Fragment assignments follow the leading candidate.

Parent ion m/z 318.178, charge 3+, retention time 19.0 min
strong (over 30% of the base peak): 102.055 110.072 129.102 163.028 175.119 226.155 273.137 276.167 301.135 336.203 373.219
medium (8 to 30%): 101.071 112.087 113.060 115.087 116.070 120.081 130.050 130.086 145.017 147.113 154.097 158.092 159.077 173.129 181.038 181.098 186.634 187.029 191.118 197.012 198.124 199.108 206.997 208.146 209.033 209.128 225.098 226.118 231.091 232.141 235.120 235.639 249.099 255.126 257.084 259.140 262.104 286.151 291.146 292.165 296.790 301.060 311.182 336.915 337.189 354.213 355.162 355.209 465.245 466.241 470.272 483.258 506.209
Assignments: 175.12 [y1], 276.17 [y2], 373.22 [y3], 470.27 [y4], 235.64 [y4^2], 226.16 [b2], 354.21 [b3], 483.26 [b4], 158.09 [y1-17], 259.14 [y2-17], 355.21 [y3-18], 208.15 [b2-18], 209.13 [b2-17], 336.20 [b3-18], 337.19 [b3-17], 465.25 [b4-18], 355.16 [internal PQE], 101.07 [imm(Q)], 102.06 [imm(E)], 112.09 [imm(R-17)]
Sequences that fit:
1. KPQEPPTR (confidence 0.99)
Modified residues: none; Chemical formula: C41H69N13O13; Calculated mass: 951.5138 Da; Precursor neutral mass: 951.512 Da

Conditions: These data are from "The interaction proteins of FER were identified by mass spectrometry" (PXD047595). Derived from Arabidopsis thaliana. Enzymatic digestion was performed using trypsin. Instrument used: Q Exactive Plus. Fragmentation used: HCD.